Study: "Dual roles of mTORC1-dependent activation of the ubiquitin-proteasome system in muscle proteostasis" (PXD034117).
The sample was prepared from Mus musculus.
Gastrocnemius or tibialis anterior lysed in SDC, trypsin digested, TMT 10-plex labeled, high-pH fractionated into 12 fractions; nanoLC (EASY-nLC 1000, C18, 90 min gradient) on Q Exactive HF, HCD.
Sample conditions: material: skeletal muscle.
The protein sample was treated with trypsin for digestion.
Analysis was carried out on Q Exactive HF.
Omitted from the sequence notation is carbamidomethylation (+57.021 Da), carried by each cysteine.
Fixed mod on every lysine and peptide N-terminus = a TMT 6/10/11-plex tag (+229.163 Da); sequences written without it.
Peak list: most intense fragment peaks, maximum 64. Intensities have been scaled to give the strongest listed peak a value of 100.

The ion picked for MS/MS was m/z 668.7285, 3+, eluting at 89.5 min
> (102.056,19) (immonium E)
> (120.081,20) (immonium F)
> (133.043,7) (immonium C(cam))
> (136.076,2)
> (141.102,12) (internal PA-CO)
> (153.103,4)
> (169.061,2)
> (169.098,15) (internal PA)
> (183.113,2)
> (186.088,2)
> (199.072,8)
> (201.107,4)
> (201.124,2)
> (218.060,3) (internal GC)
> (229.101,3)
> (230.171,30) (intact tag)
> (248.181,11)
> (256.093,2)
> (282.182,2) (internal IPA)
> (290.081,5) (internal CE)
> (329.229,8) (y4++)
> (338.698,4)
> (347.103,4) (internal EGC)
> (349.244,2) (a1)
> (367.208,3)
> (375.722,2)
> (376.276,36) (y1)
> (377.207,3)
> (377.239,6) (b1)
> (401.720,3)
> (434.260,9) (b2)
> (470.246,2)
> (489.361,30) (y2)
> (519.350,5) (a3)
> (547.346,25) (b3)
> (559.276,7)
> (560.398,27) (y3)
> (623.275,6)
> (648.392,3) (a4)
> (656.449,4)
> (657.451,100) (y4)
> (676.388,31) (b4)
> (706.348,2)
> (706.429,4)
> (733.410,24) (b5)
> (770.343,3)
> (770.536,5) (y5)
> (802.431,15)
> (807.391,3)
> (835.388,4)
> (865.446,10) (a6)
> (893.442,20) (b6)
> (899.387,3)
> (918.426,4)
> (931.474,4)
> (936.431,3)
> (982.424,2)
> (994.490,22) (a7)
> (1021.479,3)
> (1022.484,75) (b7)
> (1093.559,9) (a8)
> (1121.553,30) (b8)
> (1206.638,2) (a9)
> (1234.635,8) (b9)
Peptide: FGLEGCEVLIPALK
ID confidence: 0.99
Cleavages seen: 13 of 13
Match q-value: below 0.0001
Protein: 2-oxoglutarate dehydrogenase complex component E1 (Ogdh, Q60597)
Protein positions: 278-291
Species: Mus musculus